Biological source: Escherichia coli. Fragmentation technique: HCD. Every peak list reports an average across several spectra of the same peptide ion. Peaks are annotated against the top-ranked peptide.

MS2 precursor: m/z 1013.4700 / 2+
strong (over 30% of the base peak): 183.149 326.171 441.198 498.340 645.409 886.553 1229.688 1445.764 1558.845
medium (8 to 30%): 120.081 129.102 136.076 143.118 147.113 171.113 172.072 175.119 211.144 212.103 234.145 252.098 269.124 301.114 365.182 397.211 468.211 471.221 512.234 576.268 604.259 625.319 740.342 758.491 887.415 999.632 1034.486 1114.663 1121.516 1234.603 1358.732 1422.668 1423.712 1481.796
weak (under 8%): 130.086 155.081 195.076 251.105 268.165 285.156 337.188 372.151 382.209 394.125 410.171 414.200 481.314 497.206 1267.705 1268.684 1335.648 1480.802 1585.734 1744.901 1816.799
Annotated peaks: 147.113 is y1; 234.145 is y2; 397.211 is y3; 512.234 is y4; 625.319 is y5; 740.342 is y6; 887.415 is y7; 1034.486 is y8; 1121.516 is y9; 1234.603 is y10; 1335.648 is y11; 1422.668 is y12; 1585.734 is y13; 211.144 is b2; 326.171 is b3; 441.198 is b4; 604.259 is b5; 129.102 is y1-18; 130.086 is y1-17; 183.149 is a2; 576.268 is a5; 394.125 is int DDY; 410.171 is int FFD; 497.206 is int SFFD; 120.081 is imm. F; 136.076 is imm. Y
Putative peptide: PLDDYSTLSFFDLDYSK - 99%
Mods: none; Monoisotopic mass: 2024.9255 Da